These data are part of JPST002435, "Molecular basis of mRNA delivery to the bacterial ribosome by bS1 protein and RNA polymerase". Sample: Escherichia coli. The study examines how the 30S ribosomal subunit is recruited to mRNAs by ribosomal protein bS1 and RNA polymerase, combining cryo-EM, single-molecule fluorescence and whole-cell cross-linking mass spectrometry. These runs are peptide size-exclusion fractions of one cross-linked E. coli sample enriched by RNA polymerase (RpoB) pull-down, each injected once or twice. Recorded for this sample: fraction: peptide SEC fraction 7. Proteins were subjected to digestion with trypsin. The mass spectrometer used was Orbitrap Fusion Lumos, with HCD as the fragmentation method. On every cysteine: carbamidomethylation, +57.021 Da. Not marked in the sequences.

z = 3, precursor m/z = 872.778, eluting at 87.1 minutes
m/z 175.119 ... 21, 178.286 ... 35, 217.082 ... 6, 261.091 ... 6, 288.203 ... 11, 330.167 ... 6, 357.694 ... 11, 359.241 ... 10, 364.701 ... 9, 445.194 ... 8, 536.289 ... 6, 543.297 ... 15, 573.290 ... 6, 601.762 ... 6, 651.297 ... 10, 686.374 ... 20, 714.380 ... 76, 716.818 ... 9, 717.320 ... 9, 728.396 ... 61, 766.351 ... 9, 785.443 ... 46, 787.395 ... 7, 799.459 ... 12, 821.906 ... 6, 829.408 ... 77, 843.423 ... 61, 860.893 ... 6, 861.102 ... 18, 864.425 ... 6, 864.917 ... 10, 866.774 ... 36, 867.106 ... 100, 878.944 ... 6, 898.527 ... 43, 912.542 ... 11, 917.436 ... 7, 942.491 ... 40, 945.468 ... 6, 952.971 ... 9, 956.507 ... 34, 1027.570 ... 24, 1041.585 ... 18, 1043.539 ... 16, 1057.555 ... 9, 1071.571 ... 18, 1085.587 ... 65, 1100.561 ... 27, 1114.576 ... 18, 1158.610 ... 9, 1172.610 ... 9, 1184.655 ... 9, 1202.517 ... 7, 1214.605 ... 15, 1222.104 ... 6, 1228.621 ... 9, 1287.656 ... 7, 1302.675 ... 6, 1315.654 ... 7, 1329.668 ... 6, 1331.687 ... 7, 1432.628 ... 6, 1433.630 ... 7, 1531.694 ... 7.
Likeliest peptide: TDLDKLVIEME[+14.0157]TNGTIDPEEAIR
Assignment confidence: 50%
Lower-ranked matches: TDLDKLVIE[+14.0157]METNGTIDPEEAIR - 10%; TDLDKLVIEMETNGTIDPE[+14.0157]EAIR - 5%; TDLDKLVIEMETNGTIDPEE[+14.0157]AIR - 5%
Neutral mass: 2615.312 Da
Fragment ions, assuming the first: y1 = 175.119, b2 = 217.082, int(EM) = 261.091, y2 = 288.203, b3 = 330.167, y6 2+ = 357.694, y3 = 359.241, b4 = 445.194, b5 = 573.290, b6 = 686.374, y6 = 714.380, b7 = 785.443, b14 2+ = 787.395, y7 = 829.408, parent-H2O 3+ = 866.774, parent-NH3 3+ = 867.106, b8 = 898.527, y8 = 942.491, b9 = 1027.570, y9 = 1043.539, y10 = 1100.561, b10 = 1158.610, y11 = 1214.605, y12 = 1315.654